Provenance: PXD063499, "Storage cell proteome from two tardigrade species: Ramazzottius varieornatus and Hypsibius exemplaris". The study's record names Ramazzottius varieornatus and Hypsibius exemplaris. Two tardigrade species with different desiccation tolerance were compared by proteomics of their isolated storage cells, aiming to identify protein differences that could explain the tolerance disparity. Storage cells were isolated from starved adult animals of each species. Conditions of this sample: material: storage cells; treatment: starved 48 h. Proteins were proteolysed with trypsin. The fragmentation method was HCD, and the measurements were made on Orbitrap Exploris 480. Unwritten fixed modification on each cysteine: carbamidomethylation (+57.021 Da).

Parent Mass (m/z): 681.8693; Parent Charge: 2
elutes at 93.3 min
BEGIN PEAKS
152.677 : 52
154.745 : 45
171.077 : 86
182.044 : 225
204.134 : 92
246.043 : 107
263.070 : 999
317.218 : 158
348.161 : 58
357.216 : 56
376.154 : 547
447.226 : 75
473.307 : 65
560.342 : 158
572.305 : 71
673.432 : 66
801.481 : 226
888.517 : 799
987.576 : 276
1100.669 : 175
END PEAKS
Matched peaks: 204.13 [y2], 317.22 [y3], 473.31 [y5], 560.34 [y6], 673.43 [y7], 801.48 [y9], 888.52 [y10], 987.58 [y11], 1100.67 [y12], 263.07 [b2], 376.15 [b3], 348.16 [a3], 357.22 [internal LVSG], 447.23 [internal M(ox)LVS]
Possible peptides:
1) DM(ox)LVSGAISGVLGK [0.99]
Chemical formula: C58H103N15O20S
Monoisotopic mass: 1361.7225 Da
Error: +1.2 ppm
Matched intensity: 86%
Cleavages seen: 9 of 13
Source protein: Glycine zipper 2TM domain-containing protein (RvY_16565-1, A0A1D1W1M3)
Location: 35-48
Organism: Ramazzottius varieornatus
Measured neutral mass: 1361.724 Da